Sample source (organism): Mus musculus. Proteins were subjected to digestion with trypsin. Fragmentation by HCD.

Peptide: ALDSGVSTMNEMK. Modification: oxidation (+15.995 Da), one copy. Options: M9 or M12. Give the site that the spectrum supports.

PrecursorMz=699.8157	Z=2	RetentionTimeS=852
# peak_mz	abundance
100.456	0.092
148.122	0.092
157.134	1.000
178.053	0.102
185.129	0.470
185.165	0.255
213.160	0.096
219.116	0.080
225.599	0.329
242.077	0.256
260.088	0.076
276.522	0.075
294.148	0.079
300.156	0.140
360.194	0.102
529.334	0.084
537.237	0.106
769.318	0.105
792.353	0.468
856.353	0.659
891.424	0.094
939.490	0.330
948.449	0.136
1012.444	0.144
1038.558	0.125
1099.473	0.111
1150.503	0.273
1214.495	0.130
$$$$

Agreement with y2 at 294.148 and y4 at 537.237 is found for M12 but not for M9. The modification lies on M12, hence ALDSGVSTMNEM[Oxidation]K.

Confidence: 0.98
Annotated peaks: a2 = 157.134 | b2 = 185.129 | internal-DSG-H2O = 242.077 | internal-DSG = 260.088 | y2 = 294.148 | b3 = 300.156 | y4 = 537.237 | y6 = 769.318 | y7-CH4SO = 792.353 | y7 = 856.353 | y8-CH4SO = 891.424 | y9-CH4SO = 948.449 | y9 = 1012.444 | y10 = 1099.473 | y11-CH4SO = 1150.503 | y11 = 1214.495